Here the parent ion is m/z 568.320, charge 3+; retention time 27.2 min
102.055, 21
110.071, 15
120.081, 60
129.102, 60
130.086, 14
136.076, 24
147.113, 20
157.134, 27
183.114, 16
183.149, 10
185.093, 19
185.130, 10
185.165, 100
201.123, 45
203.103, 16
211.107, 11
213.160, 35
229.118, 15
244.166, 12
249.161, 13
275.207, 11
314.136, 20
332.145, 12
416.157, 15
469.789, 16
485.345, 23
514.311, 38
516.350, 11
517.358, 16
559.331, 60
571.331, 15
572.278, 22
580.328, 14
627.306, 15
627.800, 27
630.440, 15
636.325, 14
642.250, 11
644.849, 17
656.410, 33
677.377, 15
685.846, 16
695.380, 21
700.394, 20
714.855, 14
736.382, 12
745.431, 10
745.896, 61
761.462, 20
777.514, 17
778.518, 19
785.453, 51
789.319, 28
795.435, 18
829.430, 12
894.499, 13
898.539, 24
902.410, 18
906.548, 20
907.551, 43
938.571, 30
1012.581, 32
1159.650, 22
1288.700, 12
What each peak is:
  102.055 imm E
  120.081 imm F
  129.102 y1-H2O
  130.086 y1-NH3
  147.113 y1
  183.114 internal VT-H2O
  185.093 internal TT-H2O
  185.165 a2
  201.123 internal VT
  203.103 internal TT
  213.160 b2
  275.207 y2
  314.136 internal TTE-H2O
  332.145 internal TTE
  485.345 y4
  580.328 y10++
  644.849 y11++
  656.410 y6
  695.380 y12++
  745.896 y13++
  785.453 y7
  795.435 y14++
  898.539 y8
  1012.581 y9
  1159.650 y10
  1288.700 y11
Sequence: IVTTEFNIEGNPIKK (prob. 0.99)
Formula: C77H127N19O24 | Monoisotopic mass: 1701.9301 Da | Matched intensity: 52% | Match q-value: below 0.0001 | Protein: Pyridoxine 5'-phosphate synthase (pdxJ, F0RD62) | Protein positions: 62-76 | Organism: Cellulophaga lytica | Measured neutral mass: 1701.938 Da

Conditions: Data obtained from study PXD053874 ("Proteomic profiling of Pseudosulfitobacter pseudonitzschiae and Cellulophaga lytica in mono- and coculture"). Species listed for the study: Cellulophaga lytica and Pseudosulfitobacter pseudonitzschiae. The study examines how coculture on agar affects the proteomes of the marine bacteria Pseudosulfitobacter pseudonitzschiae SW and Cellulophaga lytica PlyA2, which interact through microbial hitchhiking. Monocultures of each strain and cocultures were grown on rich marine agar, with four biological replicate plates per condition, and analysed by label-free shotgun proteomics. Sample details: material: cells from agar colonies; medium: RMAR agar (1.2% agar). Digest: trypsin. Measured on Orbitrap Exploris 480 (HCD).